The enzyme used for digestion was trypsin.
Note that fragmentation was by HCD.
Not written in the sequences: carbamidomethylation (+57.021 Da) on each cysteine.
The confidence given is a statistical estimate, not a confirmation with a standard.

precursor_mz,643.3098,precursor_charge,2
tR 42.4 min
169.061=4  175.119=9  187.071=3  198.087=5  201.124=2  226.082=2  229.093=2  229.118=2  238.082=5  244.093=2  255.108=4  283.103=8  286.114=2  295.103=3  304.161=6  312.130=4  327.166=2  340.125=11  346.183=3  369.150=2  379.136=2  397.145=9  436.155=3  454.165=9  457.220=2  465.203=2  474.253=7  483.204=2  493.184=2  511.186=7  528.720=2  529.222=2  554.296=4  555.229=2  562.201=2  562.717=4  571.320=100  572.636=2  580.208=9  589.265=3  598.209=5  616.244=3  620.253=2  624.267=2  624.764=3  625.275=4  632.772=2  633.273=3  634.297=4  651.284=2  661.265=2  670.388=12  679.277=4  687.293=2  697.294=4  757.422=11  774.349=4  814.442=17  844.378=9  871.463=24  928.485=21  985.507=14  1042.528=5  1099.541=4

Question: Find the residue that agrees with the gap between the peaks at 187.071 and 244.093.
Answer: The observed gap, 57.022, agrees with the residue mass of glycine (G), 57.021.

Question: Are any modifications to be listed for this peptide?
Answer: Yes; deamidation on Q1.

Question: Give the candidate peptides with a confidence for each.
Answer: {"Q(+0.98)GGGGGGGSVPGIER": "99%"}

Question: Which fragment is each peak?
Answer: 169.061 is b(2)-H2O, 175.119 is y(1), 187.071 is b(2), 226.082 is b(3)-H2O, 229.093 is internal GGGG, 244.093 is b(3), 283.103 is b(4)-H2O, 304.161 is y(2), 340.125 is b(5)-H2O, 397.145 is b(6)-H2O, 454.165 is b(7)-H2O, 511.186 is b(8)-H2O, 554.296 is y(5)-NH3, 571.320 is y(5), 670.388 is y(6), 697.294 is b(10)-H2O, 757.422 is y(7), 814.442 is y(8), 871.463 is y(9), 928.485 is y(10), 985.507 is y(11), 1042.528 is y(12), 1099.541 is y(13)

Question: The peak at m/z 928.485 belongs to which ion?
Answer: m/z 928.485 is y(10): the last 10 residues (GGGSVPGIER), charge 1+.